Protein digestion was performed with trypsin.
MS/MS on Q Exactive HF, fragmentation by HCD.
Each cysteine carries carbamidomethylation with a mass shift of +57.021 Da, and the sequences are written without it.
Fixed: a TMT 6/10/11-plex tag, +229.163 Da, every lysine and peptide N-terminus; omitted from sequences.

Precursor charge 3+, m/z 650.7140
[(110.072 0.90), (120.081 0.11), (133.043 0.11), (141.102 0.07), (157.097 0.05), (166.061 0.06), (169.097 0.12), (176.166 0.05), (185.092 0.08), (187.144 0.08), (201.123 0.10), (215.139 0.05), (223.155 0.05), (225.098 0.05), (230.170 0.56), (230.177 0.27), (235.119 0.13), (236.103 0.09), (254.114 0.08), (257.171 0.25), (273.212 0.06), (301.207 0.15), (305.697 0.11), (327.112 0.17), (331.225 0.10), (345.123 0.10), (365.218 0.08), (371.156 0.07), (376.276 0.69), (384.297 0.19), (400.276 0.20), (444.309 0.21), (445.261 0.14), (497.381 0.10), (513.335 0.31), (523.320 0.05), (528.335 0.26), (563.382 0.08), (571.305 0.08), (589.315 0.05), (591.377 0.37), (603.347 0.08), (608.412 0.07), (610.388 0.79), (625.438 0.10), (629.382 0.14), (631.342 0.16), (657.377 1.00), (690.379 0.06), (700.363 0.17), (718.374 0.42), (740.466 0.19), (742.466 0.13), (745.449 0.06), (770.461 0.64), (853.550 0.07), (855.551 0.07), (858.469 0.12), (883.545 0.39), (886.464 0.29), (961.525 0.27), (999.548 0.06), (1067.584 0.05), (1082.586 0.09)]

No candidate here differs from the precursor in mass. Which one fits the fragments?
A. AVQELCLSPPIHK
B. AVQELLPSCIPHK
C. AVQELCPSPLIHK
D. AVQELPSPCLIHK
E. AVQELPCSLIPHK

Candidate B. Count of matched b and y ions: 8 for A, 12 for B, 8 for C, 8 for D and 10 for E.

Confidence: 0.99
Explained peaks: y1 at 376.276, y2 at 513.335, y2²⁺ at 257.171, y3 at 610.388, y3²⁺ at 305.697, y7 at 1067.584, b1 at 301.207, b2 at 400.276, b3 at 528.335, b4 at 657.377, b5 at 770.461, b6 at 883.545, a1 at 273.212, a4 at 629.382, a5 at 742.466, a6 at 855.551, PS-CO internal at 157.097, PS internal at 185.092, PH internal at 235.119, PSC-H2O internal at 327.112, PSC internal at 345.123, immonium H at 110.072, immonium C(cam) at 133.043, intact tag at 230.170